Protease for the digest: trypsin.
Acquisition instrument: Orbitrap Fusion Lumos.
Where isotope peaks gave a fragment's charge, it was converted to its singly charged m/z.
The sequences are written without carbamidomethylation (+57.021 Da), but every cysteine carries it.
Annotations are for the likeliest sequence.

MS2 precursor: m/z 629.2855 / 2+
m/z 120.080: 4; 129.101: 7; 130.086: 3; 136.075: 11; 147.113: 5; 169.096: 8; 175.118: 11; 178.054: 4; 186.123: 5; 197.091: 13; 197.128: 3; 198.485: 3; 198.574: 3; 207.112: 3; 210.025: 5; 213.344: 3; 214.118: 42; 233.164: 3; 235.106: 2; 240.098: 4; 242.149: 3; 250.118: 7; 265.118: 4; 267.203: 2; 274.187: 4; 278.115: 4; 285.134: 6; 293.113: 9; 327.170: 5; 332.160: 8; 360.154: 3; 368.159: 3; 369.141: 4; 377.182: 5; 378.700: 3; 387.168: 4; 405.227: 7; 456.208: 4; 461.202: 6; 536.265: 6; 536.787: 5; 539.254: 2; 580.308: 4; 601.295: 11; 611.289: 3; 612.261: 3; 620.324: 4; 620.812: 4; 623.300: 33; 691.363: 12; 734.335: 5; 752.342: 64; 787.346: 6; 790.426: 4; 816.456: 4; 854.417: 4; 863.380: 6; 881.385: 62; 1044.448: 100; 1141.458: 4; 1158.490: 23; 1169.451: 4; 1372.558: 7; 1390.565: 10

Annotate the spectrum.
[(175.118, "y1+"), (274.187, "y2+"), (405.227, "y3+"), (536.265, "y4+"), (623.300, "y5+"), (752.342, "y6+"), (881.385, "y7+"), (1044.448, "y8+"), (1158.490, "y9+"), (214.118, "b2+"), (377.182, "b3+"), (734.335, "y6-H2O+"), (368.159, "y6-NH3++"), (863.380, "y7-H2O+"), (1141.458, "y9-NH3+"), (197.091, "b2-NH3+"), (360.154, "b3-NH3+"), (186.123, "a2+"), (250.118, "NY-CO internal"), (265.118, "YE-CO internal"), (278.115, "NY internal"), (293.113, "YE internal"), (136.075, "imm(Y)")]

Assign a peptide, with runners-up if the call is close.
VNYEESMMVR
Est. probability: 0.99

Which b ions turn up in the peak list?
b2 and b3.

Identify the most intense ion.
m/z 1044.448: y8+, the last 8 residues (YEESMMVR), charge 1+.